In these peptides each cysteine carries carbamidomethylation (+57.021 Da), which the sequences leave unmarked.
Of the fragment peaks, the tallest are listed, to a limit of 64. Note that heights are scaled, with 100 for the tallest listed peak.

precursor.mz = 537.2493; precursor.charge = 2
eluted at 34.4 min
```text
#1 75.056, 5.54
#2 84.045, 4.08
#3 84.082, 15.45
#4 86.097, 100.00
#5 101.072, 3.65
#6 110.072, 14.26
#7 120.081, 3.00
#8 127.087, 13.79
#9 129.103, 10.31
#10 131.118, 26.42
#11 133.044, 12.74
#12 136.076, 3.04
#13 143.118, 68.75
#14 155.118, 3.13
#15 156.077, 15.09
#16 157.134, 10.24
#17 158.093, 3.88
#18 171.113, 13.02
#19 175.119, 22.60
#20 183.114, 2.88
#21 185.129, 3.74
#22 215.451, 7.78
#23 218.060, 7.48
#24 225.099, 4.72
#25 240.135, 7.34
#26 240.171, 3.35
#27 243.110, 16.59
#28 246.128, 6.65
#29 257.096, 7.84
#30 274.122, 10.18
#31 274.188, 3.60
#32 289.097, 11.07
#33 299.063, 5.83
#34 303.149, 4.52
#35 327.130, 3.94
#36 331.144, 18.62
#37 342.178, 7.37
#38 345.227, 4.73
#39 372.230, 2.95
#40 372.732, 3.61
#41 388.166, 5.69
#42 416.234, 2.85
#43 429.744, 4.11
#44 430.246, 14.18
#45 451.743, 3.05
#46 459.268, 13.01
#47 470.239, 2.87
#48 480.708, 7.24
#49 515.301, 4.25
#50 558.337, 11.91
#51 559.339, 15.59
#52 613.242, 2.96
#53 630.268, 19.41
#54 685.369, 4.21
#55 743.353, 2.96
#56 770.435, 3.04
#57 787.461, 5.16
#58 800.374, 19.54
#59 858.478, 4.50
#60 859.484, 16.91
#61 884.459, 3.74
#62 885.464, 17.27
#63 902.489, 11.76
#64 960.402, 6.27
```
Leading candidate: ICGICQVSH - secure
Theoretical neutral mass: 1072.4794 Da; Precursor error: +4.3 ppm; Intensity explained: 41%; Observed mass: 1072.484 Da; Peptide ends: one end was not made by the enzyme
Marked peaks: 84.05: Q-NH3 immonium; 86.10: L/I immonium; 101.07: Q immonium; 110.07: H immonium; 133.04: C(cam) immonium; 156.08: y1; 225.10: y2-H2O; 243.11: y2; 246.13: a2; 274.12: b2; 303.15: a3; 331.14: b3; 342.18: y3; 388.17: int(CQV); 470.24: y4; 480.71: y8++; 613.24: y5-NH3; 630.27: y5; 743.35: y6; 800.37: y7; 960.40: y8

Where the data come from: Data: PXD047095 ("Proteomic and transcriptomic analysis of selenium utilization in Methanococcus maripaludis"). The sample was prepared from Methanococcus maripaludis. Sample conditions: strain: JJ (DSM 2067); genome: CP026606; material: cells; medium: McSe medium. Proteolysis: trypsin. Spectra from Q Exactive, fragmentation method HCD.